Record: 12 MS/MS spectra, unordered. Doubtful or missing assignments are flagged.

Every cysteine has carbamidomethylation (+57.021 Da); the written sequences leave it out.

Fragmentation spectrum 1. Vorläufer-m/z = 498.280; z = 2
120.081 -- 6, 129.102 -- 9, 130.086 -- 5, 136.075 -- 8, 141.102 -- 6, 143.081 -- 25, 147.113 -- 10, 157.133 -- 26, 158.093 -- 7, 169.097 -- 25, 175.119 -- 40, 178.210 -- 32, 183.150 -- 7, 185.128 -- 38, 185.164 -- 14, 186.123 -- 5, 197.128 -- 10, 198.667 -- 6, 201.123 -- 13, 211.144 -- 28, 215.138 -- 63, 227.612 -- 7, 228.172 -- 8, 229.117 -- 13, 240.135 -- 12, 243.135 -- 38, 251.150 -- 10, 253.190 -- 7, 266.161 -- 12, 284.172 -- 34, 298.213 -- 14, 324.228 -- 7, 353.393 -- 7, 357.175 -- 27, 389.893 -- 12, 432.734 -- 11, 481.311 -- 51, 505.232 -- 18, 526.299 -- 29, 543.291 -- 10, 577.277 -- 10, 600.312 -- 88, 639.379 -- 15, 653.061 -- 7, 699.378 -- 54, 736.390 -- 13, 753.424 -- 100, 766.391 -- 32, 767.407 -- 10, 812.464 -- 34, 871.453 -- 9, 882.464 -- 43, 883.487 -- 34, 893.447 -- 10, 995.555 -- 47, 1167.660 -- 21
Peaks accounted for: no ion series assigned
Shortlist: unassigned

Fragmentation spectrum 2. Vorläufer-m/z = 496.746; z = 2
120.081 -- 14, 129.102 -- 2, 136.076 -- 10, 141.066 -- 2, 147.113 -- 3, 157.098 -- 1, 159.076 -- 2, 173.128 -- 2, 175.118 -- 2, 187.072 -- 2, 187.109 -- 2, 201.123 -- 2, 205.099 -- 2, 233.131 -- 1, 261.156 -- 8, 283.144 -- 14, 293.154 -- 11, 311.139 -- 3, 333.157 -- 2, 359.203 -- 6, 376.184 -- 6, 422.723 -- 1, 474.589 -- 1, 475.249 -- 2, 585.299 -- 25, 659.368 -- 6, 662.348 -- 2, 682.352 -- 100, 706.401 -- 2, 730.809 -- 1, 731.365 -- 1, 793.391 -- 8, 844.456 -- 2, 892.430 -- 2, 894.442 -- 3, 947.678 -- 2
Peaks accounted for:
120.081: imm(F)
136.076: imm(Y)
175.118: y1
283.144: a2
293.154: y5²⁺
311.139: b2
359.203: y3
585.299: y5
682.352: y6
Shortlist:
1. FYPPEPSR (low, 55%)

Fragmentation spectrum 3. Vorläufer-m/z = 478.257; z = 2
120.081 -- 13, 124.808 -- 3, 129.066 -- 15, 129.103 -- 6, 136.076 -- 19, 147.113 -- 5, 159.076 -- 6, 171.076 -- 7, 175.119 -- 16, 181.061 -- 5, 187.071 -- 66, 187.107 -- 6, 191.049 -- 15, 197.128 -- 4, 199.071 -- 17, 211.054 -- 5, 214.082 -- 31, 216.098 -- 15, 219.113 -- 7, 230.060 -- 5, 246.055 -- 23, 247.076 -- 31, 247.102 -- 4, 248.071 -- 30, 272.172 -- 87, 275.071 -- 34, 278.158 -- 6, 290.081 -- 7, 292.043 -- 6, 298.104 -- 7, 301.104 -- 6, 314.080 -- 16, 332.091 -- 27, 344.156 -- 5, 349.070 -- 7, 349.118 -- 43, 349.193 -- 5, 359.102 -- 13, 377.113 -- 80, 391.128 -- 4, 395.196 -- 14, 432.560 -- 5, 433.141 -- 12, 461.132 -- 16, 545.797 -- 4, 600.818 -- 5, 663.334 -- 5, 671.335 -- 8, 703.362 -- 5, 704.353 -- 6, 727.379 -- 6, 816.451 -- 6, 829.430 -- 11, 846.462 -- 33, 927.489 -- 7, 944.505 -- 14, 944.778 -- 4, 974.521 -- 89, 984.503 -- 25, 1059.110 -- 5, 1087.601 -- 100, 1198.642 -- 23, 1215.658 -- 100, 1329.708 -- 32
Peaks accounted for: no ion series assigned
Shortlist: none found

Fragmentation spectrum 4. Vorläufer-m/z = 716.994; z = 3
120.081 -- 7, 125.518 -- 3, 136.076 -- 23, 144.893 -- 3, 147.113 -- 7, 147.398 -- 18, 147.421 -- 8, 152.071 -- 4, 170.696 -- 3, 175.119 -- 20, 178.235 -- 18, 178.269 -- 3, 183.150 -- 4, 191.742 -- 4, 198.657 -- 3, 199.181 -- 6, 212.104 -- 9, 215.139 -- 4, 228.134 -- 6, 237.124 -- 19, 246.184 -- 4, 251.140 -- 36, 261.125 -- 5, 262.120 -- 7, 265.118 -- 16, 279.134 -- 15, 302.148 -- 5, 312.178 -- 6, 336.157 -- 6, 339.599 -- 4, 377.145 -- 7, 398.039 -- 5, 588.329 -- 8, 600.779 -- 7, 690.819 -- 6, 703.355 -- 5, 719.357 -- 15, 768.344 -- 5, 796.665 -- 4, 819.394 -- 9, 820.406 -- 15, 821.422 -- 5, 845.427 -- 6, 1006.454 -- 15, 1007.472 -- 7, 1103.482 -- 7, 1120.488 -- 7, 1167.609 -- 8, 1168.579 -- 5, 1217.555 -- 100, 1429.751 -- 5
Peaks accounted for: no ion series assigned
Shortlist: no peptide assigned

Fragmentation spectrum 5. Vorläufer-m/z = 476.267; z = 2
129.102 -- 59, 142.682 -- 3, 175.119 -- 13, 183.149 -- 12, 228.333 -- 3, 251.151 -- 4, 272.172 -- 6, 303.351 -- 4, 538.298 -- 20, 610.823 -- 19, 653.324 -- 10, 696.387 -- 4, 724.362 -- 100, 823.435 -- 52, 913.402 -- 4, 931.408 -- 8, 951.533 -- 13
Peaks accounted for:
175.119: y1
538.298: y4
653.324: y5
724.362: y6
823.435: y7
Shortlist:
1. KVADYTVR (high, 99%)
Modified residues: none
Monoisotopic mass: 950.5185 Da
Backbone bonds with an ion: 5 of 7
Protein's organism: Trichoplusia ni

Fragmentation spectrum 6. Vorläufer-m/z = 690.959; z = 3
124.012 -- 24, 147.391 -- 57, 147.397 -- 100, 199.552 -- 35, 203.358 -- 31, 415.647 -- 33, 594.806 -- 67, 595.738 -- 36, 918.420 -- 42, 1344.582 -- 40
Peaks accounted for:
918.420: y8
Shortlist:
1. FSSKEDDSEQPTEGEEEK (low, 60%)

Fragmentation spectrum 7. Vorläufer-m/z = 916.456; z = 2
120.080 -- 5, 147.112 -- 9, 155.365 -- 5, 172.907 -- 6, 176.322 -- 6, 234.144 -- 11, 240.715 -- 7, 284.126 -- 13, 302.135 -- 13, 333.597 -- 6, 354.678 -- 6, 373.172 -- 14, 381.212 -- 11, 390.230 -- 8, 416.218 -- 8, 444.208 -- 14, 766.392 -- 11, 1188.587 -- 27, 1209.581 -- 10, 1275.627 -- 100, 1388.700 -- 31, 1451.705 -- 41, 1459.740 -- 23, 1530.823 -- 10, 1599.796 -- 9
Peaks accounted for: no ion series assigned
Shortlist: unknown

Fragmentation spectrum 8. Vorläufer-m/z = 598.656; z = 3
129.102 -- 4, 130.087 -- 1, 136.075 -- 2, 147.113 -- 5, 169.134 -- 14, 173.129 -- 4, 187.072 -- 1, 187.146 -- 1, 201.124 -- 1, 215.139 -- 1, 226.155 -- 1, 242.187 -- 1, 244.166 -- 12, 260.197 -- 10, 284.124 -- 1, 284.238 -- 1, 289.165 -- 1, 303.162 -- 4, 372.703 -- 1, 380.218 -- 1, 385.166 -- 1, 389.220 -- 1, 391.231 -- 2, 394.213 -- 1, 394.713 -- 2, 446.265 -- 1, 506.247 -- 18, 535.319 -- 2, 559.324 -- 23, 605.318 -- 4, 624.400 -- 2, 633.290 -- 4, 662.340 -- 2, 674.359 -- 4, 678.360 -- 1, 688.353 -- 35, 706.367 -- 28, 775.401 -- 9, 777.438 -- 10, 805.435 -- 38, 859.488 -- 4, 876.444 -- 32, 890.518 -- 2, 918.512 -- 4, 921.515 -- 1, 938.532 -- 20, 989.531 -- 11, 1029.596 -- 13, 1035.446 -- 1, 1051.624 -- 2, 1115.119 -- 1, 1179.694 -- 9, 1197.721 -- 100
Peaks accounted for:
129.102: y1-H2O
130.087: y1-NH3
147.113: y1
242.187: y2-H2O
260.197: y2
394.213: b7-H2O²⁺
394.713: b7-NH3²⁺
775.401: y6
777.438: a7
805.435: b7
876.444: y7
890.518: a8
918.512: b8
989.531: y8
Shortlist:
1. KVQSHPQLTDDERIK (low, 60%)

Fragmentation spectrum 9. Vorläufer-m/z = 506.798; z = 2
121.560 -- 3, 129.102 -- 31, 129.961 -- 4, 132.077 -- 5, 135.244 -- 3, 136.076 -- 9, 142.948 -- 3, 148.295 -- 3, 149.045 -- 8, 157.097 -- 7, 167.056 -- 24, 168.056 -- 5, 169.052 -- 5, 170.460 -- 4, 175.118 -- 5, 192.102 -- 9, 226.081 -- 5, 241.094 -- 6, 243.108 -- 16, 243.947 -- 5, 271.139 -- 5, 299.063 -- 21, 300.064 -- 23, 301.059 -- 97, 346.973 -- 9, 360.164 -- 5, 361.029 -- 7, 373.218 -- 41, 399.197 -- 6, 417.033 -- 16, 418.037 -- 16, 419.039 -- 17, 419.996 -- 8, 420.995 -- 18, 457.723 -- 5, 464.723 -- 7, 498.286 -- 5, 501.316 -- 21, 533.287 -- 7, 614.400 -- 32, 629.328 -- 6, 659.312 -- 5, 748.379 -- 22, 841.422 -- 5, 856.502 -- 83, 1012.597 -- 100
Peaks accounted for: no ion series assigned
Shortlist: unidentified

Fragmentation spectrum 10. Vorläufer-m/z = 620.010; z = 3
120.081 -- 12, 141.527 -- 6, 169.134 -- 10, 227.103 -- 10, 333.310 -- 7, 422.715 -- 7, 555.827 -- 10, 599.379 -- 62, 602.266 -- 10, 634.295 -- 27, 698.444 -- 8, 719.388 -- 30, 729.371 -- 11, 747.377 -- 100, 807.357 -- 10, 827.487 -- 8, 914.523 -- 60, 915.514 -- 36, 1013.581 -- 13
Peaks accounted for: no ion series assigned
Shortlist: not identified

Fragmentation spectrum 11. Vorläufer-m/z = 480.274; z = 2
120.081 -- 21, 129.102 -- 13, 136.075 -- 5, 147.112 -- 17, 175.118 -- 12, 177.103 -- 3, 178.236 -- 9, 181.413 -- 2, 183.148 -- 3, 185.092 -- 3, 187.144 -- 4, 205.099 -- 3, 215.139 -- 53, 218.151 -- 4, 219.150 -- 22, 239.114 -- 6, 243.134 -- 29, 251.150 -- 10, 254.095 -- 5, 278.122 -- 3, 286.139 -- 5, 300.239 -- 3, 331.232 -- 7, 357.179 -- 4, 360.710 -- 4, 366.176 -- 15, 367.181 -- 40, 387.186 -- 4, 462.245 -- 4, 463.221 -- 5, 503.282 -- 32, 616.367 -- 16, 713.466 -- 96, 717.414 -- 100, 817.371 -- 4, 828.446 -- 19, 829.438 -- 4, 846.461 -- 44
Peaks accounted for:
129.102: y1-H2O
147.112: y1
215.139: a2
218.151: y2
243.134: b2
286.139: int IGD
331.232: y3
357.179: int GDLA
387.186: int TIGD
503.282: y5
616.367: y6
717.414: y7
828.446: y8-H2O
829.438: y8-NH3
846.461: y8
Shortlist:
1. IETIGDLAK (high, 98%)
Modified residues: none
Monoisotopic mass: 958.5335 Da
Backbone bonds with an ion: 7 of 8
Protein's organism: Trichoplusia ni

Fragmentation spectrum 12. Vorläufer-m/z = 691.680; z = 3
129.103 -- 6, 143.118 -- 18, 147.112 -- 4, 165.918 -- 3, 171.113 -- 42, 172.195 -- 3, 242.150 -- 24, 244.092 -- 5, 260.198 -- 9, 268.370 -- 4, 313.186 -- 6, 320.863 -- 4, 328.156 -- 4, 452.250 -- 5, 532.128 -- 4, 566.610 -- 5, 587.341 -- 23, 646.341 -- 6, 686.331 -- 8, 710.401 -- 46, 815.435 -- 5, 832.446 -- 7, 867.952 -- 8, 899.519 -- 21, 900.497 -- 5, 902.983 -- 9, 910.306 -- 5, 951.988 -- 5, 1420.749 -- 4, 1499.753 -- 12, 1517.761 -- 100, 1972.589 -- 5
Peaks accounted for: no ion series assigned
Shortlist: not identified

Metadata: Species in the dataset: Spodoptera frugiperda and Trichoplusia ni. The proteins had been digested by trypsin. Processing: isotope clusters collapsed and converted to charge 1; other peaks left as measured.